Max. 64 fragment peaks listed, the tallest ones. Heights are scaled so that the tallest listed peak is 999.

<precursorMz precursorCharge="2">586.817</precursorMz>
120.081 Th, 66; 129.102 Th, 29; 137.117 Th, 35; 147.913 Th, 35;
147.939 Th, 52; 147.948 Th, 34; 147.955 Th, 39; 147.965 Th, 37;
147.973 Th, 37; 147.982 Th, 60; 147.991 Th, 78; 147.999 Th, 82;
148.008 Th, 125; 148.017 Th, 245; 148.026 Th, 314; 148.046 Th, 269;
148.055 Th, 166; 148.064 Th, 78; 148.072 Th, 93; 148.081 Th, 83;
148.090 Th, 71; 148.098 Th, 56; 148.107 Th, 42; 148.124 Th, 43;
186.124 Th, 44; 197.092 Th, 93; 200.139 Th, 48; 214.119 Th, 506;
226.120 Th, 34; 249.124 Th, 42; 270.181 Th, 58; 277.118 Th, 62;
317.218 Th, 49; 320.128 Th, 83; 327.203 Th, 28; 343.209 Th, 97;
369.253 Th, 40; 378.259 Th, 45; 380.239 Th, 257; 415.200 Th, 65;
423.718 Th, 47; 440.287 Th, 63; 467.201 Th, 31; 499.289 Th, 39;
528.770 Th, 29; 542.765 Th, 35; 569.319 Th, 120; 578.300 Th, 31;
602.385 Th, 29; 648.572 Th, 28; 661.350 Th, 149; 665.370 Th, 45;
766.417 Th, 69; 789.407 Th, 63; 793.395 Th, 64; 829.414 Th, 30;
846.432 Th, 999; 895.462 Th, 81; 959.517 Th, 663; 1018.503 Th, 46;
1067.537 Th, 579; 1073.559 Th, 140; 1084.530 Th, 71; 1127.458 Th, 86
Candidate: VNIGQGSHPQK[+8.0142]
Match confidence: secure, 99%
Modifications: a heavy SILAC label on K11 | Bond coverage: 7 of 10 | Precursor neutral mass: 1171.619 Da
Peaks accounted for: y1-H2O (137.117), a2 (186.124), b2-NH3 (197.092), b2 (214.119), int PQ (226.120), b3 (327.203), y3 (380.239), y8++ (423.718), y4-H2O (499.289), y10-NH3++ (528.770), precursor-NH3++ (578.300), y6 (661.350), y7 (789.407), b8 (793.395), y8 (846.432), y9 (959.517), b10 (1018.503), y10 (1073.559)

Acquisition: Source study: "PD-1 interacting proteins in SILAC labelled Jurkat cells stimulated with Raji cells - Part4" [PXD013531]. The sample comes from Homo sapiens. Sample conditions: strain: Jurkat T cells with heavy-labelled Raji B cells; material: PD-1-OST affinity-purified complexes from cell lysate; extract: Strep-Tactin affinity purification. Protein cleavage by trypsin. The instrument used was Orbitrap Fusion Lumos. The software merged each recognised isotope cluster into one peak at charge 1.